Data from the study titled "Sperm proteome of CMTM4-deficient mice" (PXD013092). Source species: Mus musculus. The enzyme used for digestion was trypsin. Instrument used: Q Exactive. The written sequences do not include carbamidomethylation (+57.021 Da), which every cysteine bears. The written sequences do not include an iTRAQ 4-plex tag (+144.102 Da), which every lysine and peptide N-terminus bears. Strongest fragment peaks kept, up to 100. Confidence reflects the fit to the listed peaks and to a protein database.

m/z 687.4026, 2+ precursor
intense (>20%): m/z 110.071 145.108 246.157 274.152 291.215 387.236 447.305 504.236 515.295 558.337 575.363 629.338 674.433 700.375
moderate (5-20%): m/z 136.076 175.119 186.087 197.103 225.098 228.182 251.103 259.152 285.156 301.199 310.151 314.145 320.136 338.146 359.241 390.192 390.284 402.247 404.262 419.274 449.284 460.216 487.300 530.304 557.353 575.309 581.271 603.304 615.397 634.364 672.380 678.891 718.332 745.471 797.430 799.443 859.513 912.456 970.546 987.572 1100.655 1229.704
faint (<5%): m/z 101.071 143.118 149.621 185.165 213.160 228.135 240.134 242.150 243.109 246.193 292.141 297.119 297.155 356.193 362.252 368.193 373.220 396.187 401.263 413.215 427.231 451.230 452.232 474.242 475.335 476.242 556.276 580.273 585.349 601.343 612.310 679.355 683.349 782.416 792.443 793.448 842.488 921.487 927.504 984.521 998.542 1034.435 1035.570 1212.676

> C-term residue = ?
That is lysine (K).

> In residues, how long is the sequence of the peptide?
It has 10 residues.

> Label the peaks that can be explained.
imm(Q) 101.071
intact tag 145.108
internal-NA 186.087
internal-VQ 228.135
internal-IQ 242.150
internal-QN 243.109
a1 246.157
b1 274.152
internal-NAV 285.156
y1 291.215
internal-QNA 314.145
internal-IQN 356.193
a2 359.241
b2 387.236
y2 390.284
internal-QNAV 413.215
internal-IQNA 427.231
y3 447.305
a3 487.300
b3 515.295
y4-18 557.353
y4-17 558.337
y4 575.363
a4 601.343
b4-17 612.310
b4 629.338
a5 672.380
y5 674.433
precursor-17(2+) 678.891
b5-17 683.349
b5 700.375
y6 745.471
b6-17 782.416
b6 799.443
y7-17 842.488
y7 859.513
b7 927.504
y8-17 970.546
b8 984.521
y8 987.572
y9 1100.655

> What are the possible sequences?
EIQNAVQGVK
Certainty: very strong, 99%
Could also be: n/a

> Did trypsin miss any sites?
It has none.

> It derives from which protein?
Clusterin (Clu, Q06890), residues 44 to 53.